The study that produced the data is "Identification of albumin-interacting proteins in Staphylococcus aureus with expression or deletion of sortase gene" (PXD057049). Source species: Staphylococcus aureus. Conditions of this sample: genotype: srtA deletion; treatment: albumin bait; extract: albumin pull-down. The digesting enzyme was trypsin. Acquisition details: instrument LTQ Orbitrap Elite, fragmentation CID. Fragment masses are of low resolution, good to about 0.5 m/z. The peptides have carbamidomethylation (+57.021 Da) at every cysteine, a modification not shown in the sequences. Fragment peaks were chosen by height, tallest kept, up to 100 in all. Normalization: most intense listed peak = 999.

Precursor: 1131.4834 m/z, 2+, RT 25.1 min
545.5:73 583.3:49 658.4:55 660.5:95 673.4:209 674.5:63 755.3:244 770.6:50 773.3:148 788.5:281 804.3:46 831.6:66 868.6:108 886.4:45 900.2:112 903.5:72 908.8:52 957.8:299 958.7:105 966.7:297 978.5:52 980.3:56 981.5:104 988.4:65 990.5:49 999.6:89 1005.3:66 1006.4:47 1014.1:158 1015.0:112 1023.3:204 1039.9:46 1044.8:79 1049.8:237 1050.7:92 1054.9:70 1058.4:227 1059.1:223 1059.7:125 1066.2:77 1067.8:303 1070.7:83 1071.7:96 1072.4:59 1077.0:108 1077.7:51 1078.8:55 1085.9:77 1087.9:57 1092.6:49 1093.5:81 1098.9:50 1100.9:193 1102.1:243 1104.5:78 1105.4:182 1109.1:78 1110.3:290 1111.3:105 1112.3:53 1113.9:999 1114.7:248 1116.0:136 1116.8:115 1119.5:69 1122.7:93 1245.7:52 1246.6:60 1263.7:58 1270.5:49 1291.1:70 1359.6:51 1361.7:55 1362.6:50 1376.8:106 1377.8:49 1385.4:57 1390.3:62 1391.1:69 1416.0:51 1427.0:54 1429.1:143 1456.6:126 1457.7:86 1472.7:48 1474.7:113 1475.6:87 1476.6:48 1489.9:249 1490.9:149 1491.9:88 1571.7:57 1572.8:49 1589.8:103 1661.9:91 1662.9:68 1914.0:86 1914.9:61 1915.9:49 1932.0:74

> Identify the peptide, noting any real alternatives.
E(me)CCHGDLLECADDRADLAK
Confidence: good, 90%

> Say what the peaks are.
[(583.3, "b4-H2O"), (658.4, "b5"), (673.4, "y6"), (674.5, "y6 iso1"), (755.3, "b6-H2O"), (770.6, "y7-H2O"), (773.3, "b6"), (788.5, "y7"), (831.6, "y15++"), (886.4, "b7"), (903.5, "y8"), (966.7, "b16++"), (981.5, "b8-H2O"), (999.6, "b8"), (1122.7, "prec-H2O++"), (1245.7, "y11-H2O"), (1246.6, "y11-NH3"), (1263.7, "y11"), (1270.5, "b10-H2O"), (1376.8, "y12"), (1377.8, "y12 iso1"), (1456.6, "b12-H2O"), (1457.7, "b12-H2O iso1"), (1472.7, "y13-NH3"), (1474.7, "b12"), (1475.6, "b12 iso1"), (1489.9, "y13"), (1490.9, "y13 iso1"), (1571.7, "b13-H2O"), (1572.8, "b13-H2O iso1"), (1589.8, "b13"), (1661.9, "y15"), (1662.9, "y15 iso1")]

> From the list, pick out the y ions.
y6, y7, y8, y11, y12, y13 and y15.

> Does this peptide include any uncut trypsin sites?
The enzyme failed to cut after R14, giving a count of 1.

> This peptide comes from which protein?
Albumin (ALB, P02769, Bos taurus), residues 267 to 285; number of other genes with the same peptide: 1.

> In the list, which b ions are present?
b5, b6, b7, b8, b12, b13 and b16.